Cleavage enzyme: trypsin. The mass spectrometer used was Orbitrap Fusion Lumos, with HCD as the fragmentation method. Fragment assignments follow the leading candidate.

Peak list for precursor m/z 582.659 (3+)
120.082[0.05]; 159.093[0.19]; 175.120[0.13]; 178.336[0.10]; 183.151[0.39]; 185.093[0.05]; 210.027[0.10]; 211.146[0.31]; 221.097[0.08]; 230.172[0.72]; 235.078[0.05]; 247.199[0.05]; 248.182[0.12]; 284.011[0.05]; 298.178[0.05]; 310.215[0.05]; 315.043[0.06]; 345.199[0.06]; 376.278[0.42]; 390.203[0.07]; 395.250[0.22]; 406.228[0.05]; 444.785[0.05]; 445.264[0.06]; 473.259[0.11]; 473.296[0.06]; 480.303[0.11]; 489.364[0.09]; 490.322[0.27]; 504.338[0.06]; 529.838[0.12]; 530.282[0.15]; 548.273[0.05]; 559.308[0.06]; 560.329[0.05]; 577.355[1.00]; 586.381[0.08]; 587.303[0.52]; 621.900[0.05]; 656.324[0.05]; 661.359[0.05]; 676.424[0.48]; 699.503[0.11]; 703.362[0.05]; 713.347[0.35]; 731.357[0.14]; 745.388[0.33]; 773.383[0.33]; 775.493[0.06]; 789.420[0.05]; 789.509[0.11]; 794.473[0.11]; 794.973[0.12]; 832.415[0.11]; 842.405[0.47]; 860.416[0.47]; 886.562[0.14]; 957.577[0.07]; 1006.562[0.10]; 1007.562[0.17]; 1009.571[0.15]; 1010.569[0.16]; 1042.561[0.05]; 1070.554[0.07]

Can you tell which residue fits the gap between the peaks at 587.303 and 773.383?
The separation is 186.080, consistent with tryptophan (W) at residue mass 186.079.

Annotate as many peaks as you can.
| m/z | ion |
|---|---|
| 376.278 | y1 +K[TMT6plex] |
| 490.322 | y2 +N |
| 577.355 | y3 +S |
| 676.424 | y4 +V |
| 789.509 | y5 +L |
| 886.562 | y6 +P |
| 345.199 | b1 +[TMT6plex]-D |
| 473.259 | b3 +GA |
| 530.282 | b4 +G |
| 587.303 | b5 +G |
| 773.383 | b6 +W |
| 860.416 | b7 +S |
| 1070.554 | b9 +PL |
| 473.296 | y2-NH3 |
| 560.329 | y3-NH3 |
| 842.405 | b7-H2O |
| 445.264 | a3 |
| 559.308 | a5 |
| 745.388 | a6 |
| 832.415 | a7 |
| 1042.561 | a9 |
| 183.151 | PL-CO internal |
| 185.093 | SP internal |
| 211.146 | PL internal |
| 298.178 | SPL internal |
| 310.215 | PLV internal |
| 159.093 | immonium W |
| 230.172 | tag ion |

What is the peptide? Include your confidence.
[TMT6plex]-DGAGGWSPLVSNK[TMT6plex] [99%]

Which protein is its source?
Contactin-associated protein-like 4 (CNTNAP4, Q9C0A0, Homo sapiens), residues 65 to 77; the same sequence is also encoded elsewhere (other genes: 1).

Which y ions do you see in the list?
y1, y2, y3, y4, y5 and y6.

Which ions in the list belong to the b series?
b1, b3, b4, b5, b6, b7 and b9.